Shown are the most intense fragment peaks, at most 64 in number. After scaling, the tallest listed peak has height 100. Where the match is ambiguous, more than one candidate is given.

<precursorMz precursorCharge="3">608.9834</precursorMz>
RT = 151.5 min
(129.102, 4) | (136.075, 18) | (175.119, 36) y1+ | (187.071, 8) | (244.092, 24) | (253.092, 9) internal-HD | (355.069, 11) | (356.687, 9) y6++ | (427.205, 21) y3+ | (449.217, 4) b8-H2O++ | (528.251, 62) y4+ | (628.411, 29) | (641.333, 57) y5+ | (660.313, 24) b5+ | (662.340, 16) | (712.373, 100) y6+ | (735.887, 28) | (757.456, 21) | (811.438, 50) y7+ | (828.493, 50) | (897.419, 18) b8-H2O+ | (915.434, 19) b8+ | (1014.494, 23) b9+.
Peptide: FLHDFPGTVVAITHDR
ID confidence: almost certain, 99%
Mods: none | Elemental formula: C84H125N23O23 | Calculated monoisotopic mass: 1823.9319 Da | Matched intensity: 68% | Bonds covered: 8 of 15 | Source protein: Energy-dependent translational throttle protein EttA (ettA, Q88Q24) | Observed mass: 1823.928 Da | Order not fixed by the main ion series: F1-F5, P6-T8, H14-D15

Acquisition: Biological source: Pseudomonas putida KT2440. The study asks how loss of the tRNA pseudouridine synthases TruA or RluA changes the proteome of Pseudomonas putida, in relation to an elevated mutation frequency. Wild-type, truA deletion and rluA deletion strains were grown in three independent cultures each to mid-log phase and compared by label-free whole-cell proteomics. Sample details: strain: PaW85 (KT2440 isogenic); material: whole cells; genotype: truA deletion; medium: M9 glucose + casamino acids; time: mid-log phase. Digestion: trypsin. Recorded on LTQ Orbitrap XL.